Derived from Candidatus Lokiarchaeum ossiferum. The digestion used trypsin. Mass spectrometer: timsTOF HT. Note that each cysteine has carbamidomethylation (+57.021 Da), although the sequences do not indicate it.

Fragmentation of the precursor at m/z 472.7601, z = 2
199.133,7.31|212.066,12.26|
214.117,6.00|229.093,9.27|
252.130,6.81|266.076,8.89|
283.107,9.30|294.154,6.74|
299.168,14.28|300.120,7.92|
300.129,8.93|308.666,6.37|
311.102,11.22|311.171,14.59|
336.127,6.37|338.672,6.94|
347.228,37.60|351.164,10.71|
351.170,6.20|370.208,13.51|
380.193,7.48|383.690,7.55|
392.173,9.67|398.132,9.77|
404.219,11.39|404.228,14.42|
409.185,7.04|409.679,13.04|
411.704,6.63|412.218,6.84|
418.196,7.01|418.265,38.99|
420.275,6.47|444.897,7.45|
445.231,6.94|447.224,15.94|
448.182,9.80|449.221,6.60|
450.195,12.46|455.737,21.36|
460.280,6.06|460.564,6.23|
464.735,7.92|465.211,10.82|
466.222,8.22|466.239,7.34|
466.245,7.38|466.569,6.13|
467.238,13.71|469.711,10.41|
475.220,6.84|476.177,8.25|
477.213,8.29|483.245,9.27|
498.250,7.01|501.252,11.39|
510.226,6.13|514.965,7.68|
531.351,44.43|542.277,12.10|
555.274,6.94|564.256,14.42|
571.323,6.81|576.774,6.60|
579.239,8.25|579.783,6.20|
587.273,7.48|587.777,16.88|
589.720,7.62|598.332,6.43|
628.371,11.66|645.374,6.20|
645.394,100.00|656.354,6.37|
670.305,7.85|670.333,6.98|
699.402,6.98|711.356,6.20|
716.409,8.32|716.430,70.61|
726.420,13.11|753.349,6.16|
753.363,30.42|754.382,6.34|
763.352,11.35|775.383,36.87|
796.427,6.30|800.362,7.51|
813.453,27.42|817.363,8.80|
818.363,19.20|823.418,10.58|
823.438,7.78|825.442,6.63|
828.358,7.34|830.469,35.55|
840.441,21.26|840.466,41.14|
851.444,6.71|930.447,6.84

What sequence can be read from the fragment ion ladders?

For precursor m/z 472.7601 and charge 2+: neutral mass 943.506 Da.

y-ion ladder, read starting at the C-terminus, from H2O plus a proton (19.018):
y ion 347.228: +328.210 = an unassigned stretch
y ion 418.265: +71.037 = A
y ion 531.351: +113.086 = L/I
y ion 645.394: +114.043 = N
y ion 716.430: +71.036 = A
y ion 830.469: +114.039 = N
MH+ minus the last y ion: 114.04 = N

b series, reading in from the N-terminus, initial value a proton (1.007):
b2 229.093: +228.086 = a gap consistent with M + P, or N + N
b3 300.129: +71.036 = A

That gives NNANLA{328.210}; these steps do not settle the rest. L is written for L/I.

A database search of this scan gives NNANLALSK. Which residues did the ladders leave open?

LSK accounts for the 328.210 gap (calc. 328.211).
The peptide's calculated mass is 943.509 Da.

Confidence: 0.99
Fragment matches: 645.394: y6 | 716.430: y7 | 531.351: y5 | 418.265: y4 | 347.228: y3 | 830.469: y8 | 813.453: y8-NH3 | 370.208: int. ANLA | 212.066: b2-NH3 | 628.371: y6-NH3 | 283.107: b3-NH3 | 229.093: b2 | 300.129: b3 | 699.402: y7-NH3 | 510.226: b5-NH3